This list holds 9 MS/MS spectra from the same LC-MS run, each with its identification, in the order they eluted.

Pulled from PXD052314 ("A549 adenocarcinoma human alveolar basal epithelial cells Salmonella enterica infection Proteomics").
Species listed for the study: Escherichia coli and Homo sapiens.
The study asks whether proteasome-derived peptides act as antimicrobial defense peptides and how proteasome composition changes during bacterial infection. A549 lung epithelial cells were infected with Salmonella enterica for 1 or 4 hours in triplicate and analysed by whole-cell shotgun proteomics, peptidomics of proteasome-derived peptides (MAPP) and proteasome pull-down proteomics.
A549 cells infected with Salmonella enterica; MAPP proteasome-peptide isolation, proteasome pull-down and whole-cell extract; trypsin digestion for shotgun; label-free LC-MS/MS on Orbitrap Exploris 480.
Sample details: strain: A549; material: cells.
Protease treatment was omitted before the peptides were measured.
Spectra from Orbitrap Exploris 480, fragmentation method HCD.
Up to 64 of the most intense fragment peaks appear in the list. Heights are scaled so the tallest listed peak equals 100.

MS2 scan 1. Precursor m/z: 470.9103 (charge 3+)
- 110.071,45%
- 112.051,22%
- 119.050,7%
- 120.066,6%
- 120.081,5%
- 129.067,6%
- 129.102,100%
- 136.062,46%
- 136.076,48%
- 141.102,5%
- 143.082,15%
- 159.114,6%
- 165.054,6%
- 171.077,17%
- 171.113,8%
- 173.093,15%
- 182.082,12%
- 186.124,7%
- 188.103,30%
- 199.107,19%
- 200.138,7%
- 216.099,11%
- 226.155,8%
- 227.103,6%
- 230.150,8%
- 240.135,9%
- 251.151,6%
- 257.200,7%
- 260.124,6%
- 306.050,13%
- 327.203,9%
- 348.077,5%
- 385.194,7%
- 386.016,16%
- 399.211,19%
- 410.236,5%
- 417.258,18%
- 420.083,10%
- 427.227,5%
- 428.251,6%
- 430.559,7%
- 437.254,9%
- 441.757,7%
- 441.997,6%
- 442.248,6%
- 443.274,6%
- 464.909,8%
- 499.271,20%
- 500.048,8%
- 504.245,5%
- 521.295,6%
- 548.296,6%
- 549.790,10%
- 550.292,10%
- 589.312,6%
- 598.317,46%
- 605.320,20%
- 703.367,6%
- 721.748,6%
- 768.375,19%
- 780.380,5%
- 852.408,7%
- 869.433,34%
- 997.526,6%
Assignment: NTPTKTYGMGKGR, high, 99%
Elemental formula: C59H99N19O19S; Precursor error: +0.4 ppm; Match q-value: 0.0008; Source protein: UDP-glucose 6-dehydrogenase (UGDH, O60701)
Marked peaks:
417.258,y4
548.296,y5
605.320,y6
768.375,y7
869.433,y8
997.526,y9
499.271,y9++
549.790,y10++
598.317,y11++
399.211,y11+++
216.099,b2
852.408,y8-NH3
589.312,y11-H2O++
188.103,a2
464.909,parent-H2O+++
327.203,internal-PTK
428.251,internal-TPTK
136.076,immonium Y
550.292,y10++ iso1

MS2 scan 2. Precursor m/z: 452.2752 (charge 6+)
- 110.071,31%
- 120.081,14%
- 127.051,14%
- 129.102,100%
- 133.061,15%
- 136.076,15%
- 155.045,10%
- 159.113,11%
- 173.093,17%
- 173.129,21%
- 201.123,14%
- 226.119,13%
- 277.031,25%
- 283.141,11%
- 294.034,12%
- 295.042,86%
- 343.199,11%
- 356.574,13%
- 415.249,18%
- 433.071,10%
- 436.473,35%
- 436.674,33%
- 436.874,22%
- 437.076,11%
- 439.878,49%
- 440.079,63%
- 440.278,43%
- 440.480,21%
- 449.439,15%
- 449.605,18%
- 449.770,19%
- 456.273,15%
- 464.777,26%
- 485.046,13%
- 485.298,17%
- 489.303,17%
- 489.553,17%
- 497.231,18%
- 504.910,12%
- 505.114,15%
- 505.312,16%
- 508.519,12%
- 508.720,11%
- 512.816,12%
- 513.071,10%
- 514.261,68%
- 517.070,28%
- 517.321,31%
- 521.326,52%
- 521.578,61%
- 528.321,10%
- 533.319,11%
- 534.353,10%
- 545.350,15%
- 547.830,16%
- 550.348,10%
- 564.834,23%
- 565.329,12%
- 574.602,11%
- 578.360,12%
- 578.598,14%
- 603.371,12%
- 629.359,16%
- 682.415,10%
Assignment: GNKVDIKDRKVKAKSIVFHRKKN, fairly high, 90%
Elemental formula: C120H210N40O31; Precursor error: -0.4 ppm; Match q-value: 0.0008; Source protein: GTP-binding nuclear protein Ran (RAN, P62826)
Marked peaks:
133.061,y1
545.350,y4
682.415,y5
415.249,y6++
464.777,y7++
521.326,y8++
564.834,y9++
514.261,b5
528.321,y4-NH3
456.273,y7-NH3++
512.816,y8-NH3++
155.045,b2-NH3
283.141,b3-NH3
497.231,b5-NH3
449.439,parent-NH3^6
343.199,internal-KVD
110.071,immonium H
120.081,immonium F
449.605,parent-NH3^6 iso1
449.770,parent-NH3^6 iso2

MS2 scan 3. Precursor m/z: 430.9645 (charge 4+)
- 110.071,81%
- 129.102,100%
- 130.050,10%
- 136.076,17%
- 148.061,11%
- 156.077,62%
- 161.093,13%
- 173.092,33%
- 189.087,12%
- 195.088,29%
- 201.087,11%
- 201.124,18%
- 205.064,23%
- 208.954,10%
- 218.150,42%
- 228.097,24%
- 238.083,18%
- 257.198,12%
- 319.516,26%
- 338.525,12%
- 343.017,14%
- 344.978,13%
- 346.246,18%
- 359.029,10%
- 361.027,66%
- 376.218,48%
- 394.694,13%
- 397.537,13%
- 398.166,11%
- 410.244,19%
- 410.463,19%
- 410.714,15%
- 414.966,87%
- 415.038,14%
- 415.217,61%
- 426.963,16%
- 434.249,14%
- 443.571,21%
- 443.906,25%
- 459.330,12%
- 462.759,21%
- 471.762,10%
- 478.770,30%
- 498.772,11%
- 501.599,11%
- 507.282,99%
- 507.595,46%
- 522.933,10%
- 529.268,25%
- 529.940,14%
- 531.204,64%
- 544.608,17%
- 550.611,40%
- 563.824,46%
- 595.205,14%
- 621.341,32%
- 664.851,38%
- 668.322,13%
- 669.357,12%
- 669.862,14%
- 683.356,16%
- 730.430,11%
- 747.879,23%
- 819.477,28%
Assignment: M(ox)GSTSDLGHCEKIKKA, high, 99%
Elemental formula: C70H121N21O25S2; Precursor error: +0.3 ppm; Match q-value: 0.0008; Source protein: Bifunctional phosphoribosylaminoimidazole carboxylase/phosphoribosylaminoimidazole succinocarboxamide synthetase (PAICS, P22234)
Marked peaks:
218.150,y2
346.246,y3
459.330,y4
819.477,y7
410.244,y7++
478.770,y8++
319.516,y8+++
507.282,y9++
338.525,y9+++
563.824,y10++
376.218,y10+++
621.341,y11++
664.851,y12++
443.571,y12+++
205.064,b2
595.205,b6
544.608,b15+++
201.124,y2-NH3
498.772,y9-NH3++
228.097,b3-CH4SO
531.204,b6-CH4SO
414.966,parent-CH4SO++++
110.071,immonium H
415.217,parent-CH4SO++++ iso1
443.906,y12+++ iso1

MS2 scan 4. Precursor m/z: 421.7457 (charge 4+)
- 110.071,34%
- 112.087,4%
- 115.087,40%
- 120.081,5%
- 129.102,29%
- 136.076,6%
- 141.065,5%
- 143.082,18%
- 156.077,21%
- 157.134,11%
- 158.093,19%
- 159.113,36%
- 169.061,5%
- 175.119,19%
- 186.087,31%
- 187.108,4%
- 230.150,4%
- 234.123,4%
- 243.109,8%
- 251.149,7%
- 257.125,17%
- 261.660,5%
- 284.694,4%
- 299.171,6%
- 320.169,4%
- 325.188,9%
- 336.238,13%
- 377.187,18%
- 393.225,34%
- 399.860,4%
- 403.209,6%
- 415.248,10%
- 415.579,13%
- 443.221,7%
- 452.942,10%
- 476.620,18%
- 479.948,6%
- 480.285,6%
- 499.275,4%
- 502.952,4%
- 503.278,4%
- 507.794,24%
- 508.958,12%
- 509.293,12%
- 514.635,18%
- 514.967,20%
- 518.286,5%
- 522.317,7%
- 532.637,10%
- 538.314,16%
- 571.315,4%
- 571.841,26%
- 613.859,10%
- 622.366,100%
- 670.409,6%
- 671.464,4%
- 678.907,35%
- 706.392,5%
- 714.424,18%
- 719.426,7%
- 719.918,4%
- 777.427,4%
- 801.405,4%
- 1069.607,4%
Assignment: AANAITKNNDLVRKR, high, 99%
Elemental formula: C70H126N26O22; Precursor error: -0.2 ppm; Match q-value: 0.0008; Source protein: Tropomodulin-3 (TMOD3, Q9NYL9)
Marked peaks:
175.119,y1
671.464,y5
336.238,y5++
507.794,y8++
571.841,y9++
622.366,y10++
415.248,y10+++
678.907,y11++
452.942,y11+++
714.424,y12++
476.620,y12+++
514.635,y13+++
538.314,y14+++
143.082,b2
257.125,b3
158.093,y1-NH3
613.859,y10-NH3++
115.087,a2
186.087,internal-AN
230.150,internal-TK
299.171,internal-NAI
112.087,immonium R-NH3
415.579,y10+++ iso1
514.967,y13+++ iso1

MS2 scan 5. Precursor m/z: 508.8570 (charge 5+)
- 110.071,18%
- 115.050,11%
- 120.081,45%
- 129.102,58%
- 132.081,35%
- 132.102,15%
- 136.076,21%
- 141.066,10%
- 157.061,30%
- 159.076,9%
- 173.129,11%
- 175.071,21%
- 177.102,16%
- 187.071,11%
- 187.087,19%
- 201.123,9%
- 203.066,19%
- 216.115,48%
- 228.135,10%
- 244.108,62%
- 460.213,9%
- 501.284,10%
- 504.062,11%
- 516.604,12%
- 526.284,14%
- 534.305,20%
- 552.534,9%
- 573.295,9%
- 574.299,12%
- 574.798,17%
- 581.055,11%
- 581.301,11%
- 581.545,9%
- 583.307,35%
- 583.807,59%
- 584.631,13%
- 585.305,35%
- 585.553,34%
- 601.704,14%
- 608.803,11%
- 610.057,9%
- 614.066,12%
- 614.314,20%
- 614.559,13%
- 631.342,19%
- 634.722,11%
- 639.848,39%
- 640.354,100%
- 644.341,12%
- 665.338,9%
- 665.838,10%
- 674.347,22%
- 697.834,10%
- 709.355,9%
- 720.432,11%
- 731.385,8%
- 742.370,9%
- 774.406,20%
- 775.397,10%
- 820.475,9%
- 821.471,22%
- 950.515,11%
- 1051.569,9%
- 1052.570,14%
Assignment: SDTRLSEGFSIHTRDSPKCYKL, fairly high, 90%
Elemental formula: C109H174N32O36S; Precursor error: -0.1 ppm; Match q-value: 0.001; Source protein: Proteasome subunit beta type-1 (PSMB1, P20618)
Marked peaks:
132.102,y1
674.347,y11++
774.406,y13++
516.604,y13+++
584.631,y15+++
203.066,b2
460.213,b4
573.295,b5
665.338,y11-H2O++
665.838,y11-NH3++
175.071,a2
110.071,immonium H
120.081,immonium F
136.076,immonium Y

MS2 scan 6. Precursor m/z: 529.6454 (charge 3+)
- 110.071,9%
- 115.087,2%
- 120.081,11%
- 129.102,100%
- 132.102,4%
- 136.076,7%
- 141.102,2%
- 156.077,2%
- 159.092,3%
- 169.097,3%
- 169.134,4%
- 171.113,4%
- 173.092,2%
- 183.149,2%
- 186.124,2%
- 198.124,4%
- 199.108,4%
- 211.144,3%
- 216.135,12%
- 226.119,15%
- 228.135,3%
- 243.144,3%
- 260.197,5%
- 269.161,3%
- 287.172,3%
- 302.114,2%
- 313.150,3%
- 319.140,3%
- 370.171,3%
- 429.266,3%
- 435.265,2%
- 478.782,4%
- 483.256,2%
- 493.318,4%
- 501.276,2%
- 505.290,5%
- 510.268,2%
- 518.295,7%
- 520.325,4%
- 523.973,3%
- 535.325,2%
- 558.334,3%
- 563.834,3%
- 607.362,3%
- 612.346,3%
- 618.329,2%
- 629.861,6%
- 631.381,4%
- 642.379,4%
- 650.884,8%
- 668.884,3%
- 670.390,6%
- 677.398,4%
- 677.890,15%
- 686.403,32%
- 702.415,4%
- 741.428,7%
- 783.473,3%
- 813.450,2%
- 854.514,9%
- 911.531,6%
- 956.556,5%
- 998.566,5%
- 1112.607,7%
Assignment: SKASLRELALGSNKL, high, 99%
Elemental formula: C68H123N21O22; Precursor error: -0.5 ppm; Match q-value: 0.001; Source protein: Ribonuclease inhibitor (RNH1, P13489)
Marked peaks:
132.102,y1
260.197,y2
518.295,y5
631.381,y6
702.415,y7
607.362,y11++
650.884,y12++
686.403,y13++
216.135,b2
287.172,b3
956.556,b9
478.782,b9++
535.325,b10++
563.834,b11++
677.398,y13-H2O++
677.890,y13-NH3++
198.124,b2-H2O
199.108,b2-NH3
269.161,b3-H2O
523.973,parent-NH3+++

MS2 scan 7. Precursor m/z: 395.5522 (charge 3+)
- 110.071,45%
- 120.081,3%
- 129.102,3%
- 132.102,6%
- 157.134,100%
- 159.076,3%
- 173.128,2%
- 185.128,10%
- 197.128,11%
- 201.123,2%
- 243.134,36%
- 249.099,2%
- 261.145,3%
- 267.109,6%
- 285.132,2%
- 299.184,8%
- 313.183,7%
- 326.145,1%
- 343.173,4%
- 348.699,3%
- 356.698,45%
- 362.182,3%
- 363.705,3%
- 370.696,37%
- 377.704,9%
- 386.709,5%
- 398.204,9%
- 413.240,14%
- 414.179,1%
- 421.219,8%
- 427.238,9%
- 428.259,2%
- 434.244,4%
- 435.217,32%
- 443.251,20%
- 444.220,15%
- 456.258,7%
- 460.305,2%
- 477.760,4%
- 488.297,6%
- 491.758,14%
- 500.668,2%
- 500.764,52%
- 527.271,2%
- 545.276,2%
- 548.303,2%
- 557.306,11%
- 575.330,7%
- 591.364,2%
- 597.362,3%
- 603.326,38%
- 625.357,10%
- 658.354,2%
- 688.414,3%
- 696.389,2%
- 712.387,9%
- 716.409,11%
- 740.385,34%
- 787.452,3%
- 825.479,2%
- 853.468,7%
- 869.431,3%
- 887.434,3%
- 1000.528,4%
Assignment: AIDARIFHEL, high, 99%
Elemental formula: C54H85N15O15; Precursor error: -0.2 ppm; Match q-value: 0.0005; Source protein: C-1-tetrahydrofolate synthase, cytoplasmic (MTHFD1, P11586)
Marked peaks:
132.102,y1
261.145,y2
398.204,y3
545.276,y4
658.354,y5
443.251,y7++
1000.528,y8
500.764,y8++
557.306,y9++
185.128,b2
787.452,b7
527.271,b9++
243.134,y2-H2O
434.244,y7-H2O++
491.758,y8-H2O++
548.303,y9-H2O++
157.134,a2
249.099,internal-HE-H2O
267.109,internal-HE
343.173,internal-DAR
414.179,internal-FHE
456.258,internal-IDAR
488.297,internal-ARIF
110.071,immonium H
120.081,immonium F

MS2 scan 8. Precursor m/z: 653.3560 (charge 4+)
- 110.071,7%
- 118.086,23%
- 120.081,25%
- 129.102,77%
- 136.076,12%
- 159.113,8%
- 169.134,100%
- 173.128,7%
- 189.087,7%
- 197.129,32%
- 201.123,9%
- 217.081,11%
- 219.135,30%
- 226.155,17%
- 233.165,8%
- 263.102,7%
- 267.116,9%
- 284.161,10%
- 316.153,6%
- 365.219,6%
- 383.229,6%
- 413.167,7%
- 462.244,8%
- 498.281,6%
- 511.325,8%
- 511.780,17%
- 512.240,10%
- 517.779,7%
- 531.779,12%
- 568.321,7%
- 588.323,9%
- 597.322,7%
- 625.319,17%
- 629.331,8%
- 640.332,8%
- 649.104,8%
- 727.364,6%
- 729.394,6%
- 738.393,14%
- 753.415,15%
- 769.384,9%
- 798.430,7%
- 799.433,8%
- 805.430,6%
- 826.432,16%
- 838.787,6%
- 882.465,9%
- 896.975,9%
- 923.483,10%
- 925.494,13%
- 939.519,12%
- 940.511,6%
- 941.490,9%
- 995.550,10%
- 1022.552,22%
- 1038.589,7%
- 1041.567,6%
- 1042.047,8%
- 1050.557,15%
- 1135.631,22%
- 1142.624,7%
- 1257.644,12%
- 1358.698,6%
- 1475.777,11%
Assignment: PVSVKPGEEVIPKDENGKILFDTV, fairly high, 90%
Elemental formula: C118H192N28O38; Precursor error: -0.1 ppm; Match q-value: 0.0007
Marked peaks:
118.086,y1
219.135,y2
1475.777,y13
738.393,y13++
1050.557,y19++
805.430,y22+++
197.129,b2
284.161,b3
383.229,b4
511.325,b5
923.483,b9
462.244,b9++
1022.552,b10
511.780,b10++
1135.631,b11
568.321,b11++
201.123,y2-H2O
316.153,y3-H2O
365.219,b4-H2O
169.134,a2
649.104,parent-NH3++++
189.087,internal-DT-CO
217.081,internal-DT
226.155,internal-KP
263.102,internal-FD
413.167,internal-PGEE
625.319,internal-PGEEVI
120.081,immonium F

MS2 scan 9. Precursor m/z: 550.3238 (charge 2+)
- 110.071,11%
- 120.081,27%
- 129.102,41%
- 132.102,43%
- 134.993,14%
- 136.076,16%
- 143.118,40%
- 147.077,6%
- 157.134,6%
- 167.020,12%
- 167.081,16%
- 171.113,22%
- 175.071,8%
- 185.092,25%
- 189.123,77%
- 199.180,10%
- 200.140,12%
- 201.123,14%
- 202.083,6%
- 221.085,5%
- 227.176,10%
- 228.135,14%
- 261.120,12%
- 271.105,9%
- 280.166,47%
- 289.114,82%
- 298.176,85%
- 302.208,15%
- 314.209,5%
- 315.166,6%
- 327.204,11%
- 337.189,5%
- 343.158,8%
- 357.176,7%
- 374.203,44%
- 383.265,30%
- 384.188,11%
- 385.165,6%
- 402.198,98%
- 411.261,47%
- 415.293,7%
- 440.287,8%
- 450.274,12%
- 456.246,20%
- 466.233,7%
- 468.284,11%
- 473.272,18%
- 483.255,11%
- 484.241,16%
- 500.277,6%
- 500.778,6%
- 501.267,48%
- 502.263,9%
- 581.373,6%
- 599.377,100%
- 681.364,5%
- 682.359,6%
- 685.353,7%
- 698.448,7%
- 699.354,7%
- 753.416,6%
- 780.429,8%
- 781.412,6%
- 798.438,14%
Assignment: SSNLVPSLLGL, high, 99%
Elemental formula: C49H86N12O16; Precursor error: +4.2 ppm; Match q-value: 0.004; Source protein: Protein phosphatase methylesterase 1 (PPME1, Q9Y570)
Marked peaks:
132.102,y1
189.123,y2
302.208,y3
415.293,y4
599.377,y6
698.448,y7
175.071,b2
289.114,b3
402.198,b4
501.267,b5
685.353,b7
798.438,b8
171.113,y2-H2O
271.105,b3-H2O
384.188,b4-H2O
483.255,b5-H2O
484.241,b5-NH3
780.429,b8-H2O
781.412,b8-NH3
147.077,a2
261.120,a3
374.203,a4
473.272,a5
167.081,internal-PS-H2O
185.092,internal-PS
199.180,internal-LL-CO
200.140,internal-NL-CO
201.123,internal-SL
202.083,internal-SN
227.176,internal-LL
228.135,internal-NL
280.166,internal-PSL-H2O
298.176,internal-PSL
314.209,internal-SLL
315.166,internal-SNL
327.204,internal-NLV
411.261,internal-PSLL
468.284,internal-PSLLG